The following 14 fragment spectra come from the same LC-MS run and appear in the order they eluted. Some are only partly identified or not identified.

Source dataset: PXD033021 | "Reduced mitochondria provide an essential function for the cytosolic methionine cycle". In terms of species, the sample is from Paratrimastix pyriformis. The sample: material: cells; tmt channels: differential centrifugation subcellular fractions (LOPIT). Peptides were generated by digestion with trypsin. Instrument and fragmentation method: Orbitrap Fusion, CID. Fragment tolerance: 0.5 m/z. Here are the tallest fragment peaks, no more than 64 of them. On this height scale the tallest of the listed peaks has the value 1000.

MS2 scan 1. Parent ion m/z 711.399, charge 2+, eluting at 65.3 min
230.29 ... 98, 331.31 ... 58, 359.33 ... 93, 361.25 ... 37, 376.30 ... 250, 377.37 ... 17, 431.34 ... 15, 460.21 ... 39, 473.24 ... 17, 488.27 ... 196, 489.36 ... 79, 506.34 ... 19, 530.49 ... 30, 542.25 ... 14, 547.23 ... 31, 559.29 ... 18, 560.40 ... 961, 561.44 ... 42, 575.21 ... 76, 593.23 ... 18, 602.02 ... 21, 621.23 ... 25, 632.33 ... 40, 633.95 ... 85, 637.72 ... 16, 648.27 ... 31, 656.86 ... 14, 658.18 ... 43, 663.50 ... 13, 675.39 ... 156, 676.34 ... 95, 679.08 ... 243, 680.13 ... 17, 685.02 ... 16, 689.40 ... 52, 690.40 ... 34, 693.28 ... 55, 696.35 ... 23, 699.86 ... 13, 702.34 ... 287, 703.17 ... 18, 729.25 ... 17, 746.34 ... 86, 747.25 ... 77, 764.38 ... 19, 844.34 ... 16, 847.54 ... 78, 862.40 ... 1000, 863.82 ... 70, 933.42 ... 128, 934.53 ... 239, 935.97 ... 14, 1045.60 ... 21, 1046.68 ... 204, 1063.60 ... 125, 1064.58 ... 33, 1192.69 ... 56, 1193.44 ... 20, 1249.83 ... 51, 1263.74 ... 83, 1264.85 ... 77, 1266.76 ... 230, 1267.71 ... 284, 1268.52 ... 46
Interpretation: [+229.1629]-EESTAN[+0.9840]ALK[+229.1629] (confidence 99%)
Molecular formula: C55[13C]8H106N12[15N]2O22
Calculated monoisotopic mass: 1420.7815 Da
Intensity explained: 68%
Neutral mass: 1420.783 Da
Annotation: b6 (862.40), y3 (560.40), p-H2O++ (702.34), y1 (376.30), y7 (934.53), b8 or y8-NH3 (1046.68), b2 (488.27), y4 (675.39), b7 (933.42), y8 (1063.60), b4 (676.34), b1 or y1-NH3 (359.33), y5 (746.34), y2 (489.36), y6 (847.54), b3 (575.21), a1 (331.31), b4-H2O (658.18), y3 isotope (561.44), a2 (460.21), y8 isotope (1064.58), a4 (648.27), a3 (547.23), y8-H2O (1045.60), y1 isotope (377.37)

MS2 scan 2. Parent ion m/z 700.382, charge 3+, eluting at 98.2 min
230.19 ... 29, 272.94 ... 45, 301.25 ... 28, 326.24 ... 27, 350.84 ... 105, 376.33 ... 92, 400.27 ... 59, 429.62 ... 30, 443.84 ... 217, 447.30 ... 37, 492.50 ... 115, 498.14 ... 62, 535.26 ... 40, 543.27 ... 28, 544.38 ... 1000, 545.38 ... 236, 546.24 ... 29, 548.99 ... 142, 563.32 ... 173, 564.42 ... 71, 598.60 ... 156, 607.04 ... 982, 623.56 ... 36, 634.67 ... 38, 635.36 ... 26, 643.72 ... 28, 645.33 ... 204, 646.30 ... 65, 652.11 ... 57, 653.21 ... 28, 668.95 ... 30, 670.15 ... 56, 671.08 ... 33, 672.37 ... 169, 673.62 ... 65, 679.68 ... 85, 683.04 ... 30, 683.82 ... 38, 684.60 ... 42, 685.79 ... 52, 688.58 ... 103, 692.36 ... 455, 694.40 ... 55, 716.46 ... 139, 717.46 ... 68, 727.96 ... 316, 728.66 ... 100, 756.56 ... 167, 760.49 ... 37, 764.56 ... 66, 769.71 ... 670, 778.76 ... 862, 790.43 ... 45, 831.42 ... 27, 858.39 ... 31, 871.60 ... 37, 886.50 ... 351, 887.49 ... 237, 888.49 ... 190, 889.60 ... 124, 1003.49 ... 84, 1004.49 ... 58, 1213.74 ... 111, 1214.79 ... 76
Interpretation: [+229.1629]-AVYHWPLDGDATPAK[+229.1629] (confidence 99%)
Molecular formula: C92[13C]8H149N21[15N]2O26
Calculated monoisotopic mass: 2098.1253 Da
Intensity explained: 65%
Neutral mass: 2098.124 Da
Annotation: y3 (544.38), b12++ (778.76), b12-H2O++ (769.71), b10++ (692.36), b5 (886.50), b11++ (727.96), b5 isotope (887.49), b5++ (443.84), y4 (645.33), b3 (563.32), a4 (672.37), b7++ (548.99), y5 (716.46), b6++ (492.50), y10 (1213.74), b4++ (350.84), y1 (376.33), y8 (1003.49), y10 isotope (1214.79), b3 isotope (564.42), y5 isotope (717.46), y4 isotope (646.30), b2 (400.27), y8 isotope (1004.49), a3 (535.26), y2 (447.30), b1 (301.25), y6 (831.42)

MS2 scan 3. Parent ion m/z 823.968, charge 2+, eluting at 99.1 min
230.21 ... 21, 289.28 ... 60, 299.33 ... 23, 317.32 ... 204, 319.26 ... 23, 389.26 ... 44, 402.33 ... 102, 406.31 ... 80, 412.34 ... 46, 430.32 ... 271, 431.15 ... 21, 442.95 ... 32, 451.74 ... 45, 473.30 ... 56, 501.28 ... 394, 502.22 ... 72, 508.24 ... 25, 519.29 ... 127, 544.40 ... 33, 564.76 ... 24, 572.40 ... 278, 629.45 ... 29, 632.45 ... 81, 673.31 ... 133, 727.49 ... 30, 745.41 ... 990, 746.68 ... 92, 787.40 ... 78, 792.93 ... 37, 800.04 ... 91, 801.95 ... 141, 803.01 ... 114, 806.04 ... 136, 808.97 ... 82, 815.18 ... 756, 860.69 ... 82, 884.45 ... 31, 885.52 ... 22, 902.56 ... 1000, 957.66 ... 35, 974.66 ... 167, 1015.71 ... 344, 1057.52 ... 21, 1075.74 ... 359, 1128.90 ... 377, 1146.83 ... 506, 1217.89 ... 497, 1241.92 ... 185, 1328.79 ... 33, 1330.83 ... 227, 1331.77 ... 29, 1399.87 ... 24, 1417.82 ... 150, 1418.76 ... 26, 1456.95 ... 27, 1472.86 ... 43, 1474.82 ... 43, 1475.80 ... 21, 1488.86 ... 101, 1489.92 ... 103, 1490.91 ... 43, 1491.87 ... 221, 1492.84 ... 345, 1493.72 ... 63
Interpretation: [+229.1629]-SLAATNDLIISGSR (confidence 99%)
Molecular formula: C67[13C]4H124N19[15N]O24
Calculated monoisotopic mass: 1645.9202 Da
Intensity explained: 79%
Neutral mass: 1645.921 Da
Annotation: b7 (902.56), y7 (745.41), p-H2O++ (815.18), y11 (1146.83), y12 (1217.89), b3 (501.28), b9 (1128.90), y10 (1075.74), b8 (1015.71), b4 (572.40), b2 (430.32), y13 (1330.83), b1 (317.32), b10 (1241.92), y9 (974.66), b5 (673.31), y5 (519.29), a2 (402.33), y8 (860.69), y6 (632.45), y4 (406.31), b6 (787.40), b3 isotope (502.22), a1 (289.28), a3 (473.30), b2-H2O (412.34), y4-NH3 (389.26), b13 (1472.86), y9-NH3 (957.66), b11 (1328.79), a4 (544.40), b7-H2O (884.45), y7-H2O (727.49), y13 isotope (1331.77), y3 (319.26), b2 isotope (431.15), y10-H2O (1057.52)

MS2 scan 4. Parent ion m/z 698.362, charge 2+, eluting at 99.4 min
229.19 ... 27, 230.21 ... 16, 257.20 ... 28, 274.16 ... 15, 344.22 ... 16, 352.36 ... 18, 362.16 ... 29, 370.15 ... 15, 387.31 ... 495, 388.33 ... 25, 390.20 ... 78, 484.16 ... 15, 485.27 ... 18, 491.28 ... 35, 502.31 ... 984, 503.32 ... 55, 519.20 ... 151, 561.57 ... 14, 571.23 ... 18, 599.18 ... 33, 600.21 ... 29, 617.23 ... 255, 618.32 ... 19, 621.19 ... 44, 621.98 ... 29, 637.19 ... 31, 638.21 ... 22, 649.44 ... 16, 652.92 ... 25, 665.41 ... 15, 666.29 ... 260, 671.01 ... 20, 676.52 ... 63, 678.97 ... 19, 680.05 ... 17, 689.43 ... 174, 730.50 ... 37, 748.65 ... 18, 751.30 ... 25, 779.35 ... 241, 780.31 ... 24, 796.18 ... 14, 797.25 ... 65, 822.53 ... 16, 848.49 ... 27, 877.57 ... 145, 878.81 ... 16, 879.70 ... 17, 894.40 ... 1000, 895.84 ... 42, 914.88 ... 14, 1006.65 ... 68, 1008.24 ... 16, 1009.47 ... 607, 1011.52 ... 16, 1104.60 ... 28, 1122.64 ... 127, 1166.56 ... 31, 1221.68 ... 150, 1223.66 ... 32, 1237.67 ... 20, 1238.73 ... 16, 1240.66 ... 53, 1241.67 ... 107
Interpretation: [+229.1629]-C[+57.0215]EFIN[+0.9840]DLVR (confidence 99%)
Molecular formula: C58[13C]4H99N14[15N]O19S
Calculated monoisotopic mass: 1394.7067 Da
Intensity explained: 83%
Neutral mass: 1394.709 Da
Annotation: b5 (894.40), y4 (502.31), b6 (1009.47), y3 (387.31), b3 (666.29), y5 (617.23), b4 (779.35), p-H2O++ (689.43), b2 (519.20), b8 (1221.68), y7 (877.57), b7 (1122.64), b1 (390.20), y8 (1006.65), y4 isotope (503.32), y6 (730.50), a2 (491.28), y5-H2O (599.18), a1 (362.16), b7-H2O (1104.60), y2-NH3 (257.20), y3 isotope (388.33), b4 isotope (780.31), y5 isotope (618.32)

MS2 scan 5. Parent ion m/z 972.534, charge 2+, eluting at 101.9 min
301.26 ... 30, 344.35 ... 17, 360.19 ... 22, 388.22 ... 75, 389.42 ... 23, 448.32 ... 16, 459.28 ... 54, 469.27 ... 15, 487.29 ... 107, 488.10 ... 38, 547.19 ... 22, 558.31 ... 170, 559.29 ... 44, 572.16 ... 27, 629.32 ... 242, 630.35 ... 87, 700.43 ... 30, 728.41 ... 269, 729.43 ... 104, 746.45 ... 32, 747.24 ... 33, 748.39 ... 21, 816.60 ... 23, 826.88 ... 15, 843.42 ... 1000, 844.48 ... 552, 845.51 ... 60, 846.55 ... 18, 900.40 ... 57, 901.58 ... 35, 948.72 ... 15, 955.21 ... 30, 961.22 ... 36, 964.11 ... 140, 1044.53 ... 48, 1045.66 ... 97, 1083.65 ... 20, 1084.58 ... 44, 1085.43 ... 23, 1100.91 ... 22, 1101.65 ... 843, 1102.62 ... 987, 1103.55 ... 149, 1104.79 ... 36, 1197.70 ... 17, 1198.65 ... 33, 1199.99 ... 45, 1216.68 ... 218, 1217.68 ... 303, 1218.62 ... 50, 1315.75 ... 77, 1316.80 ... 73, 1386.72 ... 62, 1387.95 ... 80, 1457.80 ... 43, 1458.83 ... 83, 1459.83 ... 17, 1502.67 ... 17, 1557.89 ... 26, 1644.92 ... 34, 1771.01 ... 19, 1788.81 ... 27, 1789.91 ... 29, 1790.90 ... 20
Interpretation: [+229.1629]-ASVAAVN[+0.9840]GPSLTVVSGER (confidence 99%)
Molecular formula: C80[13C]4H143N22[15N]O29
Calculated monoisotopic mass: 1943.0527 Da
Intensity explained: 63%
Neutral mass: 1943.053 Da
Annotation: b7 (843.42), y11 (1101.65), b7 isotope (844.48), b6 (728.41), b5 (629.32), y12 (1216.68), b4 (558.31), b3 (487.29), b6 isotope (729.43), b5 isotope (630.35), y13 (1315.75), b2 (388.22), y13 isotope (1316.80), y14 (1386.72), b8 (900.40), a3 (459.28), y10 (1044.53), b4 isotope (559.29), y15 (1457.80), b3 isotope (488.10), b8 isotope (901.58), y7 (747.24), y12-H2O (1198.65), b1 (301.26), a6 (700.43), a2 (360.19), y5 (547.19), y7 isotope (748.39), y11-H2O (1083.65), b11 (1197.70), b3-H2O (469.27)

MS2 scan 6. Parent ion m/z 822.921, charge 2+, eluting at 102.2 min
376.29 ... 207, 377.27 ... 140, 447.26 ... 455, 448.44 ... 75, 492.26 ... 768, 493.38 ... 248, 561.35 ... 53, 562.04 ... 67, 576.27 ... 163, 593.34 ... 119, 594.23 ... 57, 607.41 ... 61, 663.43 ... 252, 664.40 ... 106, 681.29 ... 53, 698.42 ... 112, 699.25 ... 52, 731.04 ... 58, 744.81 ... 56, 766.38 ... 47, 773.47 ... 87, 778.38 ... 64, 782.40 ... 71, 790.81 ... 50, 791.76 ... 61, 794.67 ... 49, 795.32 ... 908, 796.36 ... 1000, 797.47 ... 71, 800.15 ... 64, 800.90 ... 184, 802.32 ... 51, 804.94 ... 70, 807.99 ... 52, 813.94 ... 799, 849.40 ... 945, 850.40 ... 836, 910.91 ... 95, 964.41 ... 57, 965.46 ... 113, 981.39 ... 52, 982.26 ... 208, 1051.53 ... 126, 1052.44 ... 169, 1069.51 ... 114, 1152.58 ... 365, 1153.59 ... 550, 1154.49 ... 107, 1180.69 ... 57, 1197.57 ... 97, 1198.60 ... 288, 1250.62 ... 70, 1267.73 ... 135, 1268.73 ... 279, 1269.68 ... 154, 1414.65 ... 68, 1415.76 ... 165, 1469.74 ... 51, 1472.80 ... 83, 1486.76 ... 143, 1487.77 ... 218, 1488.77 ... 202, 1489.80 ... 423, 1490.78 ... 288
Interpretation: [+229.1629]-FDTSDWSEAK[+229.1629] as its M+1 isotope (confidence 99%)
Molecular formula: C68[13C]8H112N14[15N]2O24
Calculated monoisotopic mass: 1642.8244 Da
Intensity explained: 40%
Neutral mass: 1643.827 Da (M+1 peak)
Annotation: y5 (849.40), b5 (795.32), b2 (492.26), y2 (447.26), y8 (1152.58), y4 (663.43), b2 isotope (493.38), y1 (376.29), y3 (576.27), b1 (377.27), y9 (1267.73), y7 (1051.53), b3 (593.34), y4 isotope (664.40), b8 (1197.57), y2 isotope (448.44), b5-NH3 (778.38), b3 isotope (594.23), b6 (981.39)

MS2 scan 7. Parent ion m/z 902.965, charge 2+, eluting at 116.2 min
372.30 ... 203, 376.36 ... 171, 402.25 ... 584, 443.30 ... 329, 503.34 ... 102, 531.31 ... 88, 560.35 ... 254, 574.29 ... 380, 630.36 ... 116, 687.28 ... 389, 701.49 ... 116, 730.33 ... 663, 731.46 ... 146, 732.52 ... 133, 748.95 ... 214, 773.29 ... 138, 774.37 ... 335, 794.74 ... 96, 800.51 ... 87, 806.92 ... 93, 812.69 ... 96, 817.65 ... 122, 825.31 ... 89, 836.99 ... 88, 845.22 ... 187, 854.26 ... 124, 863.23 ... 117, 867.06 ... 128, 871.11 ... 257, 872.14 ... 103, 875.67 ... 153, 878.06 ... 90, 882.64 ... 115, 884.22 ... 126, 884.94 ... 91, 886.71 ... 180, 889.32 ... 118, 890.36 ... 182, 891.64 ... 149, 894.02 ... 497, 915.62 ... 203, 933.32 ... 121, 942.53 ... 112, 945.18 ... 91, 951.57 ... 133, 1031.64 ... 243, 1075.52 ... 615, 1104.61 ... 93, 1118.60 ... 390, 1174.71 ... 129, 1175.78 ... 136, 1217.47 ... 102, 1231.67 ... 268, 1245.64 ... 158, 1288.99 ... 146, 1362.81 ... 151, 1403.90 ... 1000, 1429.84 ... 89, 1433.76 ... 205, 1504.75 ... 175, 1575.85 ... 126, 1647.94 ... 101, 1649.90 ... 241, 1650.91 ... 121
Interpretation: [+229.1629]-AAAMLSWDVNN[+0.9840]GVAR (confidence 98%)
Molecular formula: C75[13C]4H126N21[15N]O24S
Calculated monoisotopic mass: 1803.9141 Da
Intensity explained: 55%
Neutral mass: 1803.915 Da
Annotation: b11 (1403.90), y7 (730.33), b8 (1075.52), y4 (402.25), p-H2O++ (894.02), y10 (1118.60), b5 (687.28), b4 (574.29), b6 (774.37), b3 (443.30), y11 (1231.67), y9 (1031.64), y13 (1433.76), b2 (372.30), y8 (845.22), y14 (1504.75), y12 (1362.81), y7 isotope (731.46), b9 (1174.71), b7-H2O (942.53)

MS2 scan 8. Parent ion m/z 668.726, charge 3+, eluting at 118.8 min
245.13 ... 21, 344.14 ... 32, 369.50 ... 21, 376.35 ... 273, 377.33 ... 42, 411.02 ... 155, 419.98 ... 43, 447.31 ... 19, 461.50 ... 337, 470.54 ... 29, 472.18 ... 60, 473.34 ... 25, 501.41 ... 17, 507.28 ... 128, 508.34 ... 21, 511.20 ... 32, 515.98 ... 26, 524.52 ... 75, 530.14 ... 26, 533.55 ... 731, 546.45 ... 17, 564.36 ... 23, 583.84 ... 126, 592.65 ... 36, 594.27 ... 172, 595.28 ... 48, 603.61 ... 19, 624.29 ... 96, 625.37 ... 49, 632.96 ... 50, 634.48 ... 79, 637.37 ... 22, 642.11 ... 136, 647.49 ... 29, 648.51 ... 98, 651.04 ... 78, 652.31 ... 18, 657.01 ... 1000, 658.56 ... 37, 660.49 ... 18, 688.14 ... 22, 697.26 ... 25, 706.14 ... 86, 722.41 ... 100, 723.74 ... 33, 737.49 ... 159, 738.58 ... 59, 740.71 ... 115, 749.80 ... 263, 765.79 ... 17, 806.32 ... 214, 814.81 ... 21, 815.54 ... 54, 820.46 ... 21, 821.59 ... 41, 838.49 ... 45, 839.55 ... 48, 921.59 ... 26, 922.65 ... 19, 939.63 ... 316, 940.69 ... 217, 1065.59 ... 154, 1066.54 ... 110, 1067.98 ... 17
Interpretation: [+229.1629]-APILITTPM[+15.9949]VQSMK[+229.1629] (confidence 99%)
Molecular formula: C84[13C]8H160N18[15N]2O24S2
Calculated monoisotopic mass: 2003.1565 Da
Intensity explained: 61%
Neutral mass: 2003.156 Da
Annotation: y7++ (533.55), b7-H2O++ (461.50), b7 (939.63), y1 (376.35), b12++ (749.80), b7 isotope (940.69), y3 (594.27), b5 (737.49), y7 (1065.59), b10++ (642.11), y2 (507.28), y8++ (583.84), b12-H2O++ (740.71), y7 isotope (1066.54), y4 (722.41), b4 (624.29), b11++ (706.14), y9++ (634.48), b5 isotope (738.58), b10-H2O++ (632.96), y3 isotope (595.28), b6 (838.49), y1 isotope (377.33), b3 (511.20), b7-H2O (921.59), y2 isotope (508.34), b6-H2O (820.46), b7-H2O isotope (922.65)

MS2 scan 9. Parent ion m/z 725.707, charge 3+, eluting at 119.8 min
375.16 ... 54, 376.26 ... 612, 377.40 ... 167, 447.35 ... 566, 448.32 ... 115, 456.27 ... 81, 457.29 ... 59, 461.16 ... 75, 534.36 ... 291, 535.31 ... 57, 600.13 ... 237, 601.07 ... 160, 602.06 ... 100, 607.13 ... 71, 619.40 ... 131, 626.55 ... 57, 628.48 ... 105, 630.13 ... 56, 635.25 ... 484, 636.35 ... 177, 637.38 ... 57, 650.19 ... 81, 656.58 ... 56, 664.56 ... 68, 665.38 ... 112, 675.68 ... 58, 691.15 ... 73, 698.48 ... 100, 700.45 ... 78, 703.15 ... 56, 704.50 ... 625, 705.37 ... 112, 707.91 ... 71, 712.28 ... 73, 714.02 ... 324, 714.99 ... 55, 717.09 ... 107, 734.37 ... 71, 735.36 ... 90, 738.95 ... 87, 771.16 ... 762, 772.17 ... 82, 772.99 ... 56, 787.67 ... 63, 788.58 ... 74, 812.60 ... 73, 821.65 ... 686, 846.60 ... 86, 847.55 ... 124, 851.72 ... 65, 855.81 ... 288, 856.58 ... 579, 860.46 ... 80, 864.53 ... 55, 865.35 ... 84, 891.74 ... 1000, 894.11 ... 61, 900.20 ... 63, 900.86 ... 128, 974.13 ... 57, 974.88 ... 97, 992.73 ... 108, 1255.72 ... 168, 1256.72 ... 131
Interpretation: [+229.1629]-YTIQ[+0.9840]EC[+57.0215]TEWVTSAK[+229.1629] (confidence 60%)
Neutral mass: 2174.099 Da
Annotation: y13++ or b13-H2O++ (891.74), b10++ (771.16), b11++ (821.65), y1 (376.26), y2 (447.35), y4 (635.25), y3 (534.36), y4 isotope (636.35), b8 (1255.72), y1 isotope (377.40), b8-H2O++ (619.40), b8 isotope (1256.72), b13++ (900.86), b5-H2O (847.55), y2 isotope (448.32), b8++ (628.48), b5 or b12++ (865.35), y5 (734.37), y3 isotope (535.31)

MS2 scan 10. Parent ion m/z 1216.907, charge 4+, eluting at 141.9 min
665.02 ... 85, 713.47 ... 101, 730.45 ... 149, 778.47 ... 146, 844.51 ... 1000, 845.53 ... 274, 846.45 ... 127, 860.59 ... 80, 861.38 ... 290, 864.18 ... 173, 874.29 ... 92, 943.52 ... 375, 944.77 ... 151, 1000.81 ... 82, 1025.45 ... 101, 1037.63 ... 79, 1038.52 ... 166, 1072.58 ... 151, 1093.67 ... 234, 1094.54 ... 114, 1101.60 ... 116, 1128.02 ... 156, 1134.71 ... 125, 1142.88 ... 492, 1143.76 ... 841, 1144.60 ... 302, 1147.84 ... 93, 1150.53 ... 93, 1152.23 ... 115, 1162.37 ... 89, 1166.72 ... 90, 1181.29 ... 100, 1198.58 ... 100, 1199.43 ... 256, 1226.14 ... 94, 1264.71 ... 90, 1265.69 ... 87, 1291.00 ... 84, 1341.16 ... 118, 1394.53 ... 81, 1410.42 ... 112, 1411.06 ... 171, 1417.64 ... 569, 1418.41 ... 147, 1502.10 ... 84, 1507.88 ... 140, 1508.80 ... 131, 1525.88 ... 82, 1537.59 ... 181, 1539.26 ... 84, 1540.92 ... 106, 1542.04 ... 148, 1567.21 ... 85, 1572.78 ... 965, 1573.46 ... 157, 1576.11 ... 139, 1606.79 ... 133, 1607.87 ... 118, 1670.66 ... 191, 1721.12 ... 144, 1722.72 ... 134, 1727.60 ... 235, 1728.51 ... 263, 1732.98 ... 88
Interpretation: [+229.1629]-SDK[+229.1629]PVEDVVIADC[+57.0215]GELVEPPPQPAAAPVNPVAAEVPEK[+229.1629]EL as its M+1 isotope (confidence 75%); alternatively [+229.1629]-SDK[+229.1629]PVEDVVIADC[+57.0215]GELVEPPPQPAAAPVN[+0.9840]PVAAEVPEK[+229.1629]EL (confidence 10%)
Neutral mass: 4863.599 Da (M+1 peak)
Annotation for the leading candidate: y5 (844.51), b26++ (1572.78), y8 (1143.76), b22++ (1417.64), b17++ (1142.88), y6 (943.52), y8 isotope (1144.60), y5 isotope (845.53), b29++ (1727.60), b16++ (1093.67), b28++ (1670.66), b12++ (864.18), y7 (1072.58), y4-NH3 (730.45), y14 (1721.12), y12-NH3 (1507.88), y12-NH3 isotope (1508.80), b10 (1540.92), y22++ (1226.14), b8++ (665.02)

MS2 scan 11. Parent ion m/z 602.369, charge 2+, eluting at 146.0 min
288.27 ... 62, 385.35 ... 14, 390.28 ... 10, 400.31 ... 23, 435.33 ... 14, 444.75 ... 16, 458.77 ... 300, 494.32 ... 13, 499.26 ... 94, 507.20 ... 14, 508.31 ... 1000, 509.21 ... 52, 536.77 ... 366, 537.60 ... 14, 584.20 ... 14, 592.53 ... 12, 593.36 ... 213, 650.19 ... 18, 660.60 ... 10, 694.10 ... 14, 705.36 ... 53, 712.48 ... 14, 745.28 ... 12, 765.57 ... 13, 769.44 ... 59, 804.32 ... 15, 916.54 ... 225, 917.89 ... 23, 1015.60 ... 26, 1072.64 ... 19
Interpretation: [+229.1629]-AVVVGGGFVGL (confidence 99%)
Molecular formula: C54[13C]4H95N12[15N]O14
Calculated monoisotopic mass: 1202.7226 Da
Intensity explained: 29%
Neutral mass: 1202.723 Da
Annotation: b8 (916.54), p-H2O++ (593.36), b3 (499.26), y3 (288.27), b7 (769.44), y8 (705.36), b9 (1015.60), b2 (400.31), b10 (1072.64), b6 (712.48)

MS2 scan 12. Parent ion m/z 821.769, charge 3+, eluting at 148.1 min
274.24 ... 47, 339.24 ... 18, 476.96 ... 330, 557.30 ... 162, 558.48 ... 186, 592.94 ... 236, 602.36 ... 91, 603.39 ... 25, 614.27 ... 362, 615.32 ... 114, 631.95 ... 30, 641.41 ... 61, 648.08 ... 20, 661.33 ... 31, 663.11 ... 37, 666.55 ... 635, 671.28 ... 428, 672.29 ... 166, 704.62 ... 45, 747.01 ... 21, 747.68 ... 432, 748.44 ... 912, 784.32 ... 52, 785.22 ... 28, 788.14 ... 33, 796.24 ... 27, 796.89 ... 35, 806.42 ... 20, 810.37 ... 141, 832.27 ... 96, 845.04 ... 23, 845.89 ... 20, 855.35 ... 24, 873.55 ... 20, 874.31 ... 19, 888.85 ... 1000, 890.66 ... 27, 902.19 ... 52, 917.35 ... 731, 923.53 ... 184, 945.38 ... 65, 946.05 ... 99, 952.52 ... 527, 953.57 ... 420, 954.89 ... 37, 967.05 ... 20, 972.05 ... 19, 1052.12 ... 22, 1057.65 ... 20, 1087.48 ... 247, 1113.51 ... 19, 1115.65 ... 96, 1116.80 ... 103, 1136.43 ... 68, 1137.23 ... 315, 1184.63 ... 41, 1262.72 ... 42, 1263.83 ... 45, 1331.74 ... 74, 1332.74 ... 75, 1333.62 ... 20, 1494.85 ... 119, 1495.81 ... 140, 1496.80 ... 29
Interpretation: [+229.1629]-VLAGAPDM[+15.9949]EAFYPALGGPDAVR as its M+1 isotope (confidence 90%)
Molecular formula: C108[13C]4H173N26[15N]O33S
Calculated monoisotopic mass: 2461.2514 Da
Intensity explained: 28%
Neutral mass: 2462.285 Da (M+1 peak)
Annotation: y10 (952.52), y7 (671.28), y6 (614.27), y10++ (476.96), y11++ (558.48), y7 isotope (672.29), y5 (557.30), y6 isotope (615.32), y11 (1115.65), b5 (641.41), y8 (784.32), y2 (274.24), y12 (1262.72), y12++ (631.95), y8 isotope (785.22), y9 (855.35), b12-H2O++ (747.01)

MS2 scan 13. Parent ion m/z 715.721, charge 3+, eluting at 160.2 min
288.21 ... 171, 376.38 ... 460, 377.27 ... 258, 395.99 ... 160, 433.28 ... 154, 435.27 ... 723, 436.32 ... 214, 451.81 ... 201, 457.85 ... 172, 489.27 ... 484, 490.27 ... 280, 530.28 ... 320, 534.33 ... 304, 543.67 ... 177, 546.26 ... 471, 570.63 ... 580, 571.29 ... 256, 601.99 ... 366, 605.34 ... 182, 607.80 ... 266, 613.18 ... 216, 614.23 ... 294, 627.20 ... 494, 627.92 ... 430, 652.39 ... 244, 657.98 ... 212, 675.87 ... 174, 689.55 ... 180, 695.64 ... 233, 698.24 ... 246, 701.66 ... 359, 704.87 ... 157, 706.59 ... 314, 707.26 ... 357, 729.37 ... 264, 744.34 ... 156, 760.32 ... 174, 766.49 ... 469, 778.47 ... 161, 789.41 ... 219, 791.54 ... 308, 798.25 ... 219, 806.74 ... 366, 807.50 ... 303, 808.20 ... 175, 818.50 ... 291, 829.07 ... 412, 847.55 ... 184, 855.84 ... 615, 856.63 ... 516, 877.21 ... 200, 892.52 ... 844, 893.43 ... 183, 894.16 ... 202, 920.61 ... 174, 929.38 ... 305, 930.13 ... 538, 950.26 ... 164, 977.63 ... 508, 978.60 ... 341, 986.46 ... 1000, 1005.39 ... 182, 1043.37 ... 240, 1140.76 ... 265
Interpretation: [+229.1629]-FVETTLGYLNDQ[+0.9840]VFLR (confidence 85%); alternatively [+229.1629]-FVETTLGYLN[+0.9840]DQVFLR (confidence 10%)
Molecular formula: C97[13C]4H154N21[15N]O29
Calculated monoisotopic mass: 2144.1357 Da
Intensity explained: 34%
Neutral mass: 2144.141 Da
Annotation for the leading candidate: b15++ (986.46), y7 (892.52), y3 (435.27), b13++ (855.84), b7 (977.63), b12++ (806.74), b7 isotope (978.60), b4 (706.59), b14++ (929.38), y4 (534.33), b8 (1140.76), b5-H2O (789.41), y3 isotope (436.32), y7 isotope (893.43), b3 (605.34), b6 (920.61), y2 (288.21), y6 (778.47)

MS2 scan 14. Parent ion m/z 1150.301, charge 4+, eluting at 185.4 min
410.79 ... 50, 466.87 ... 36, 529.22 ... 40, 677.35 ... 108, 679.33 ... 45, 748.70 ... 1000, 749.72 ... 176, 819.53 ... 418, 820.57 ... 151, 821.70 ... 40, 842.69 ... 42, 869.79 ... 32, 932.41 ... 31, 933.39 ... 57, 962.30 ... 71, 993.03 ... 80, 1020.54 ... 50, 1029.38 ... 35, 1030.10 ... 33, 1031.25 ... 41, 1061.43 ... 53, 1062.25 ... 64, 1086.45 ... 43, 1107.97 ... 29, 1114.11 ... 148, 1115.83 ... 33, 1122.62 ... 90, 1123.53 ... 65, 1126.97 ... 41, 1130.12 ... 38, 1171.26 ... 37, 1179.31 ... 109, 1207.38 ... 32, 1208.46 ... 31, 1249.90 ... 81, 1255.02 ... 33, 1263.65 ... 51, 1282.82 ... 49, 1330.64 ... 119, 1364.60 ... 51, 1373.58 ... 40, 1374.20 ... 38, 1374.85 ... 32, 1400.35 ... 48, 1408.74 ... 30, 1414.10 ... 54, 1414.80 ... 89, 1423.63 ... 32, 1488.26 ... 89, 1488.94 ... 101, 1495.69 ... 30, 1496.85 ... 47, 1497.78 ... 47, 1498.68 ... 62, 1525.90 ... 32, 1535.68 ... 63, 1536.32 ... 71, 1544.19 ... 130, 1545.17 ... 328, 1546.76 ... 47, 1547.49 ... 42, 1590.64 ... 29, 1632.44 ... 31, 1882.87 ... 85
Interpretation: [+229.1629]-WIASC[+57.0215]DDGFSEWDGAMNAIGNM[+15.9949]SVELPPGALQLPGC[+57.0215]EK[+229.1629] as its M+1 isotope (confidence 45%); alternatively [+229.1629]-WIASC[+57.0215]DDGFSEWDGAM[+15.9949]NAIGNMSVELPPGALQLPGC[+57.0215]EK[+229.1629] as its M+1 isotope (confidence 5%)
Neutral mass: 4597.175 Da (M+1 peak)
Annotation for the leading candidate: y12++ (748.70), y5 (819.53), y5 isotope (820.57), b9-H2O (1263.65), y25++ (1400.35), b2 (529.22), y6++ (466.87), b21-H2O++ (1255.02), y6 (932.41)